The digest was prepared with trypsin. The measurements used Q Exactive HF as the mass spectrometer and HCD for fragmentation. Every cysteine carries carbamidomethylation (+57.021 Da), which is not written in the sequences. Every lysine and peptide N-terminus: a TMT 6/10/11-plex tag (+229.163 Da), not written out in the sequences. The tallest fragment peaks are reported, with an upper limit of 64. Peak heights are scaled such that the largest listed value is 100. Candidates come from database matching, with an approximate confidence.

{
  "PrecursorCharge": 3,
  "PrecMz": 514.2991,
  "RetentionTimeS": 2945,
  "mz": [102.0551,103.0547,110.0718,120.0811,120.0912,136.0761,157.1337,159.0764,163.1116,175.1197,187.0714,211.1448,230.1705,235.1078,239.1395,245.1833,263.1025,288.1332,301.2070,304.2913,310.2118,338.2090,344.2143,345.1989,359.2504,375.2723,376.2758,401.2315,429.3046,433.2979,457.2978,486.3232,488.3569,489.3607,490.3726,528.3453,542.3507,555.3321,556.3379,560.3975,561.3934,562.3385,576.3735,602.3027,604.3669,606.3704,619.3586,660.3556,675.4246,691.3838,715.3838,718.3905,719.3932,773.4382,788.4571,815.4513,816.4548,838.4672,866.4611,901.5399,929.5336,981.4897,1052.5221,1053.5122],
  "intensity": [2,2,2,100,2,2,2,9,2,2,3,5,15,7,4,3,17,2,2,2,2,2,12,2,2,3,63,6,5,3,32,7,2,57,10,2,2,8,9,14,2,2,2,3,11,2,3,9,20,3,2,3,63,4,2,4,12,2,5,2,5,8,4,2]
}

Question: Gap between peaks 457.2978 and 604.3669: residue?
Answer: The gap amounts to 147.0691; the matching residue is phenylalanine (F) at residue mass 147.0684.

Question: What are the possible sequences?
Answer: NIFVM(ox)SDIK
Probability: 95%
Lower-ranked matches: none found

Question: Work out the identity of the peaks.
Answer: 120.0811 (imm. F) | 376.2758 (y1) | 489.3607 (y2) | 457.2978 (b2) | 230.1705 (tag ion) | 344.2143 (b1) | 604.3669 (b3) | 429.3046 (a2) | 1052.5221 (b7) | 245.1833 (y2++) | 576.3735 (a3) | 359.2504 (y1-NH3)